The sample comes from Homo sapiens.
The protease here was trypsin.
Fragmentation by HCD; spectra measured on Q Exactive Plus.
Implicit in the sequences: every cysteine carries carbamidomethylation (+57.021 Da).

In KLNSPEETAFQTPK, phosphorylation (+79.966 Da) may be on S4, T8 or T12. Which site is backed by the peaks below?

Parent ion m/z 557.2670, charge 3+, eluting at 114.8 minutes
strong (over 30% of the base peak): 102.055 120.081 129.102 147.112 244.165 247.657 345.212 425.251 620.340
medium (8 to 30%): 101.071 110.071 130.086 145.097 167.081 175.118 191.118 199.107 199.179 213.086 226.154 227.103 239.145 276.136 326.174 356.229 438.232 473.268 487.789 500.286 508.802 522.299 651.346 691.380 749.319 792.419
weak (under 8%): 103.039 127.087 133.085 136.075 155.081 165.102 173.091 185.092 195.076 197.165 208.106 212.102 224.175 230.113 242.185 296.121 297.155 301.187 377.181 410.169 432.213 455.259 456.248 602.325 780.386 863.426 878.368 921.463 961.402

Site = S4; peptide = KLNS(ph)PEETAFQTPK. The modification must be on S4, not on T8, to fit b6 at 749.319, y7 at 792.419 and y8 at 921.463. Placement on S4 fits y3 at 345.212, y5 at 620.340 and y6 at 691.380; placement on T12 does not.

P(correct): 0.99
Ions assigned: imm Q (101.071) | imm E (102.055) | imm F (120.081) | y1-H2O (129.102) | y1-NH3 (130.086) | TA-CO internal (145.097) | y1 (147.112) | TA-H2O internal (155.081) | TA internal (173.091) | TP internal (199.107) | QT-H2O internal (212.102) | b2-H2O (224.175) | y2-H2O (226.154) | PE internal (227.103) | QT internal (230.113) | b2 (242.185) | y2 (244.165) | FQ internal (276.136) | b6-H3PO4 2+ (326.174) | y3 (345.212) | b3 (356.229) | FQT internal (377.181) | b4-H3PO4 (425.251) | y4-H2O (455.259) | y4-NH3 (456.248) | y4 (473.268) | b5-H3PO4 (522.299) | y5-H2O (602.325) | y5 (620.340) | b6-H3PO4 (651.346) | y6 (691.380) | b6 (749.319) | b7-H3PO4 (780.386) | y7 (792.419) | b7 (878.368) | y8 (921.463) | b8-H2O (961.402)